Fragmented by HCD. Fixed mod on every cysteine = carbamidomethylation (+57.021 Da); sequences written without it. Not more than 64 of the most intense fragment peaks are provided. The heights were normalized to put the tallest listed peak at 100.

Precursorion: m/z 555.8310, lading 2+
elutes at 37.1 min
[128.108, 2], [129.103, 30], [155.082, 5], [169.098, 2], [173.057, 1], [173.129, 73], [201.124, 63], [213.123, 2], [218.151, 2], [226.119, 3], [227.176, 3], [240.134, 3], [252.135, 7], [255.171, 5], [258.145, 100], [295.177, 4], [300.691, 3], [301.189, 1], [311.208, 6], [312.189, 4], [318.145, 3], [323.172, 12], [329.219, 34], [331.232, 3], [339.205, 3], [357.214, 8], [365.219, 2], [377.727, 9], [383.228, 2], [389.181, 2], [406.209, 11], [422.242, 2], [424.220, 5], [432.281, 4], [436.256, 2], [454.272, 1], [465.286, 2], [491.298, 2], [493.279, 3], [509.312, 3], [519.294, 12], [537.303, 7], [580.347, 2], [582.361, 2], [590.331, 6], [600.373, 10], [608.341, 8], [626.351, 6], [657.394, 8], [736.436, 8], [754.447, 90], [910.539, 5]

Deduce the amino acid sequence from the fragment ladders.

Neutral mass 1109.647 Da (precursor m/z 555.8310, 2+).

The y series is read from the C-terminus and starts from water plus a proton (19.018):
y2 218.151: +199.133 = perhaps A + K (order unknown)
y3 331.232: +113.081 = L/I
y4 432.281: +101.049 = T
y6 600.373: +168.092 = perhaps A + P (order unknown)
y7 657.394: +57.021 = G
y8 754.447: +97.053 = P
y 910.539: +156.092 = perhaps R, or G + V (order unknown)
How far from the last y ion to MH+? 200.12 = perhaps L/I + S, or T + V (order unknown)

b series, read from the N-terminus, starting from a proton (1.007):
b2 201.124: +200.117 = perhaps L/I + S, or T + V (order unknown)
b3 258.145: +57.021 = G
b4 357.214: +99.069 = V
b5 454.272: +97.058 = P
b7 608.341: +154.069 = perhaps G + P (order unknown)

Across the two ladders, b 608.341 to the complement of y 600.373: 97.05 = P
Across the two ladders, b 608.341 to the complement of y 432.281: 71.04 = A

Putting the steps together: <gap 200.117>GVPGPATL<gap 199.133>. This is not a full sequence. L stands for leucine or isoleucine, which have the same mass.

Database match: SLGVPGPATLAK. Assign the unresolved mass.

SL weighs 200.116, for the gap of 200.117.
AK weighs 199.132, for the gap of 199.133.
Its calculated mass is 1109.644 Da, and the precursor gives 1109.647.

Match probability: 99%
Explained peaks: 129.103 y_1-H2O; 155.082 internal PG; 169.098 internal PA; 173.129 a_2; 201.124 b_2; 218.151 y_2; 226.119 internal GPA; 240.134 b_3-H2O; 252.135 internal PGP; 258.145 b_3; 300.691 y_6 2+; 323.172 internal PGPA; 329.219 a_4; 331.232 y_3; 339.205 b_4-H2O; 357.214 b_4; 377.727 y_8 2+; 383.228 internal PATL; 424.220 internal PGPAT; 432.281 y_4; 436.256 b_5-H2O; 454.272 b_5; 493.279 b_6-H2O; 537.303 internal PGPATL; 580.347 a_7; 582.361 y_6-H2O; 590.331 b_7-H2O; 600.373 y_6; 608.341 b_7; 657.394 y_7; 736.436 y_8-H2O; 754.447 y_8; 910.539 y_10